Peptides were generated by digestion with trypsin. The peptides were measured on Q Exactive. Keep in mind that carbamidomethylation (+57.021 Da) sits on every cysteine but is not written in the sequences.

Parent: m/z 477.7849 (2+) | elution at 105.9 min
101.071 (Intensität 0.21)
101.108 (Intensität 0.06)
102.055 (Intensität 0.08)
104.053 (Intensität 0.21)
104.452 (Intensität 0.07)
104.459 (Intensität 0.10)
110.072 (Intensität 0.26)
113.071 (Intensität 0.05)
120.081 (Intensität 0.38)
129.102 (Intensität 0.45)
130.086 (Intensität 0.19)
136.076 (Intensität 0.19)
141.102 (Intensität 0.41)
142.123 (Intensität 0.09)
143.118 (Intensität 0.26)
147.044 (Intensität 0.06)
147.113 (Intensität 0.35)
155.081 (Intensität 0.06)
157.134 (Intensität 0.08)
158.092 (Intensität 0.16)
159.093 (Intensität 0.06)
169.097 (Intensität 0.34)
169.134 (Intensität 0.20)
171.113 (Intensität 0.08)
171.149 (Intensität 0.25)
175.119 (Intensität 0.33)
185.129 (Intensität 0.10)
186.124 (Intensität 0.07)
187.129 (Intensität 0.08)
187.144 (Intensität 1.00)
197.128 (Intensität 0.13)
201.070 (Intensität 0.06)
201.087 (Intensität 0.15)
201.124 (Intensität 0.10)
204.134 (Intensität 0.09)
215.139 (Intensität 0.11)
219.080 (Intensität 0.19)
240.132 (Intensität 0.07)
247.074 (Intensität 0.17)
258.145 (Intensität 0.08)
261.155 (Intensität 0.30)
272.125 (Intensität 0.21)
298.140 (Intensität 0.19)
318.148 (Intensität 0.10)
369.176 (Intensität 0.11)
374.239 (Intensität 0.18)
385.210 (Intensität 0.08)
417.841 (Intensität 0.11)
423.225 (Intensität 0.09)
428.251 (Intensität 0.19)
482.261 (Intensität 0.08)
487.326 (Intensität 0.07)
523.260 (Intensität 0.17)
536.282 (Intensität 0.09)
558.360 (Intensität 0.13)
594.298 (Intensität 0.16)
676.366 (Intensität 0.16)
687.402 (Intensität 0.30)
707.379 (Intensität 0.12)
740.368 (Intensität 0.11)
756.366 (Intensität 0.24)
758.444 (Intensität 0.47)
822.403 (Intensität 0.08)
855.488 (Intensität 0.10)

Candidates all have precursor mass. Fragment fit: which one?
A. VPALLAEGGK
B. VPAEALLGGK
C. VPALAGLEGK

VPAEALLGGK (B).

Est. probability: 99%
Fragment assignments: y1 +K at 147.113, y2 +G at 204.134, y3 +G at 261.155, y4 +L at 374.239, y5 +L at 487.326, y6 +A at 558.360, y7 +E at 687.402, y8 +A at 758.444, y9 +P at 855.488, y9^2+ at 428.251, b2 +VP at 197.128, y1-18 at 129.102, y1-17 at 130.086, y2-18 at 186.124, a2 at 169.134, int. AEA at 272.125, int. PAE at 298.140, int. PAEA at 369.176, int. AEAL at 385.210, int. PAEAL at 482.261, imm(K) at 101.108, imm(E) at 102.055